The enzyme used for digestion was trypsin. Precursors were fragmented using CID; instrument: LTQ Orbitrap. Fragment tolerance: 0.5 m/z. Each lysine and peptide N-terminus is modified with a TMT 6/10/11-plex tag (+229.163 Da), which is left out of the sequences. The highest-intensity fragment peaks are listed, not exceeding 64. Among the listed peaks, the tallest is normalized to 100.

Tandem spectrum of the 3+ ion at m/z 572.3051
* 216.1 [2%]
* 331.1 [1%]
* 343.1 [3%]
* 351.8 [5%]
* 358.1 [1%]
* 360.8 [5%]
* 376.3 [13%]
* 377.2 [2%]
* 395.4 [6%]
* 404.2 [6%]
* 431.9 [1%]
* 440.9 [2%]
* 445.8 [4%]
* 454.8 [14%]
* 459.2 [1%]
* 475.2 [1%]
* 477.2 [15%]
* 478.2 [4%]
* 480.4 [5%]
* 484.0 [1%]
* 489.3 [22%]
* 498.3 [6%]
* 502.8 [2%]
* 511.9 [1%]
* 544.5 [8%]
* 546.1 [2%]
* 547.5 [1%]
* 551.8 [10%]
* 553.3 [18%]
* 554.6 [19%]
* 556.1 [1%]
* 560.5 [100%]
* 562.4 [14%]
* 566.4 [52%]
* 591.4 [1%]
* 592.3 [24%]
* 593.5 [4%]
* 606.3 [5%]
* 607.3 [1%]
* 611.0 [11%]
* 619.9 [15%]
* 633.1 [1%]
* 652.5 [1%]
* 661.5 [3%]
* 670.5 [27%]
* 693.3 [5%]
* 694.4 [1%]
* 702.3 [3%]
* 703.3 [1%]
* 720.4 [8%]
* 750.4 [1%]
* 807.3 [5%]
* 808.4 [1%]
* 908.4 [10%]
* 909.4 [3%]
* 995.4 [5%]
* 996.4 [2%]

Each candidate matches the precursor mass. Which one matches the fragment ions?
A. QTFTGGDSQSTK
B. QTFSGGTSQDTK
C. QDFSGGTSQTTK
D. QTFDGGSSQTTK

The answer is B, QTFSGGTSQDTK. b and y ions matched to peaks: 5 for A, 16 for B, 4 for C and 6 for D.

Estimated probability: 0.99
Fragment assignments: 360.8 (y4++) | 376.3 (y1) | 377.2 (y1 isotope) | 454.8 (y6++ or b7++) | 477.2 (y2) | 478.2 (y2 isotope) | 489.3 (b8-H2O++) | 498.3 (b8++) | 553.3 (b9-H2O++) | 562.4 (b9++) | 566.4 (parent-H2O+++) | 592.3 (y3) | 593.5 (y3 isotope) | 606.3 (b3) | 607.3 (b3 isotope) | 611.0 (b10-H2O++) | 619.9 (b10++ or y10-H2O++) | 670.5 (b11++ or y11-H2O++) | 693.3 (b4) | 694.4 (b4 isotope) | 702.3 (y4-H2O) | 703.3 (y4-H2O isotope) | 720.4 (y4) | 908.4 (b7 or y6) | 995.4 (b8) | 996.4 (b8 isotope)